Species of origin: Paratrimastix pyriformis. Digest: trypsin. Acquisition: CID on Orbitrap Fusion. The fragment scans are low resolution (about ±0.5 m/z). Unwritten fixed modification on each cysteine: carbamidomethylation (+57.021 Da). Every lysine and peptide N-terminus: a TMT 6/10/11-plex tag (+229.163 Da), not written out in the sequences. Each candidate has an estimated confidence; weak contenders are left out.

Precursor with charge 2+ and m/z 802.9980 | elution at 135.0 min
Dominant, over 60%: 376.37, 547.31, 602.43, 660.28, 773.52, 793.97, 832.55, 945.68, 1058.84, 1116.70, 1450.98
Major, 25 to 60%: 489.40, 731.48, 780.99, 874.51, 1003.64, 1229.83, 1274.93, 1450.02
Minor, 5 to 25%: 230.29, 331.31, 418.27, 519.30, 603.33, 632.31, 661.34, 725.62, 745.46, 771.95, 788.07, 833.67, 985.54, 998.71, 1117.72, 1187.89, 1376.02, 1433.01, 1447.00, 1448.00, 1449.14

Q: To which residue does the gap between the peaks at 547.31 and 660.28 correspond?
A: The difference is 112.97, which corresponds to leucine or isoleucine (L/I), residue mass 113.08.

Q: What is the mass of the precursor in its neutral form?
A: Neutral mass = 2 × (m/z − 1.00728) = 1603.981 Da.

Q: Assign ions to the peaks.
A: 376.37 [y1], 489.40 [y2], 602.43 [y3], 731.48 [y4], 832.55 [y5], 945.68 [y6], 1058.84 [y7], 1187.89 [y8], 1274.93 [y9], 331.31 [b1], 418.27 [b2], 547.31 [b3], 660.28 [b4], 773.52 [b5], 874.51 [b6], 1003.64 [b7], 1116.70 [b8], 1229.83 [b9], 985.54 [b7-H2O], 519.30 [a3], 632.31 [a4], 745.46 [a5], 793.97 [precursor-H2O(2+)], 603.33 [y3 13C], 661.34 [b4 13C], 833.67 [y5 13C], 1117.72 [b8 13C]

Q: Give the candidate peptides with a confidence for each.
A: TSEIITELLK (very strong)

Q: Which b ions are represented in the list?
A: b1, b2, b3, b4, b5, b6, b7, b8 and b9.

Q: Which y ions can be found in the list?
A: y1, y2, y3, y4, y5, y6, y7, y8 and y9.

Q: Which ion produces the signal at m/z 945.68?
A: The ion observed at m/z 945.68 is y6. It represents the last 6 residues (ITELLK), charge 1+.

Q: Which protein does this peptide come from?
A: Ribosome production factor 2 homolog (PAPYR_3251, A0ABQ8UQP0), residues 50 to 59.